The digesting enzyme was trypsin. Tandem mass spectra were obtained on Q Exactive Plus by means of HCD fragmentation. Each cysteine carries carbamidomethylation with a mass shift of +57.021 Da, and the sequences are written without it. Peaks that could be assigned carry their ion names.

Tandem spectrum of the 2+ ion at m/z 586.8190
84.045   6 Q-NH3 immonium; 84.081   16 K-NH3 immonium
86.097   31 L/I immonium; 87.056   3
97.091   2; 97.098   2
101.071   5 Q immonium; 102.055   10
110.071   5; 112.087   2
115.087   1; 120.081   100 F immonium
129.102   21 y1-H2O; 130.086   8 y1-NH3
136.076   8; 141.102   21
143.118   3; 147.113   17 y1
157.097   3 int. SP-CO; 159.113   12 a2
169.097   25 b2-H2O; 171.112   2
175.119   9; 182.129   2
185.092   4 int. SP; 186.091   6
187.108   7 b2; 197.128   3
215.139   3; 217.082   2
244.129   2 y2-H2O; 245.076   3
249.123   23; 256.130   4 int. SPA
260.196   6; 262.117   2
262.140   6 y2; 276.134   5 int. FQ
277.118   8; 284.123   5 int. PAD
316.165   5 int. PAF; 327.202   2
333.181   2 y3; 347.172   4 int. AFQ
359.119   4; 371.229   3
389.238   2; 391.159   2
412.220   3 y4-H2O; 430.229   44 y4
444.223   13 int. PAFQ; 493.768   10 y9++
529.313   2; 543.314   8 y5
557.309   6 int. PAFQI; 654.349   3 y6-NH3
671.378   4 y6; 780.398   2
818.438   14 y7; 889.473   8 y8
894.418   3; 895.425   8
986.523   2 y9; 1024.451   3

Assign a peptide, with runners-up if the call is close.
{"VSPAFQIPADK": "firm, 99%"}

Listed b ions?
b2.

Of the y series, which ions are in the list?
y1, y2, y3, y4, y5, y6, y7, y8 and y9.